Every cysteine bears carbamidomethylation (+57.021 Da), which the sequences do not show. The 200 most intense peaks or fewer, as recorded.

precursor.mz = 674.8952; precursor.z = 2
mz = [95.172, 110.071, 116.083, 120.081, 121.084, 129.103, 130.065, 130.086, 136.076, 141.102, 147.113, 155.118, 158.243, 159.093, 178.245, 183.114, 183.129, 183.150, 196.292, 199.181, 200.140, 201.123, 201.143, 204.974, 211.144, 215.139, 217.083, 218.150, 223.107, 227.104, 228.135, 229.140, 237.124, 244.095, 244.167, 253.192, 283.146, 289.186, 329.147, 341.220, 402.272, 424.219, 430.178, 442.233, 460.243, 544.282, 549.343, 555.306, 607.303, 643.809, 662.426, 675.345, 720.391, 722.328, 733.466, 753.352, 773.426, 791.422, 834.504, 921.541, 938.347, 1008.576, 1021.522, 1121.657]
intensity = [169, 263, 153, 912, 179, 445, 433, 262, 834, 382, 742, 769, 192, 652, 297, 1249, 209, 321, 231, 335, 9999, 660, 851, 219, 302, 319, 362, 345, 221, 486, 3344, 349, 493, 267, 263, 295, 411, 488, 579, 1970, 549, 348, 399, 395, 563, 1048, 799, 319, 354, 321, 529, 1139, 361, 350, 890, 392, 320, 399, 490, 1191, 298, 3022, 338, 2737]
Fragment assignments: 147.11 y1 +K, 218.15 y2 +A, 289.19 y3 +A, 402.27 y4 +L, 549.34 y5 +F, 662.43 y6 +L, 733.47 y7 +A, 834.50 y8 +T, 921.54 y9 +S, 1008.58 y10 +S, 1121.66 y11 +I, 228.14 b2 +NI, 341.22 b3 +I, 129.10 y1-H2O, 130.09 y1-NH3, 201.12 y2-NH3, 200.14 a2, 120.08 imm F, 121.08 imm F isotope, 201.14 a2 isotope, 229.14 b2 isotope
Sequence: NIISSTALFLAAK
Conf.: 99%
Alternative assignments: none
Chemical formula: C62H105N15O18; Mass error: -0.3 ppm; Cleavages seen: 11 of 12; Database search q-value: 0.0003; Protein: Cyclin-T2 (CCNT2, O60583); Protein positions: 80-92; Species: Homo sapiens; Order not fixed by the main ion series: N1-I2

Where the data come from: In terms of species, the sample is from Homo sapiens. Conditions of this sample: strain: HEK293T; material: cells; treatment: insulin; dose: 100 nM; time: 30 min; extract: anti-FLAG immunoprecipitation. The peptides come from proteins digested with trypsin. MS/MS acquired on Orbitrap Fusion Lumos. Peaks come from MaxQuant's processed lists, in which most multiply charged fragments are given as 1+.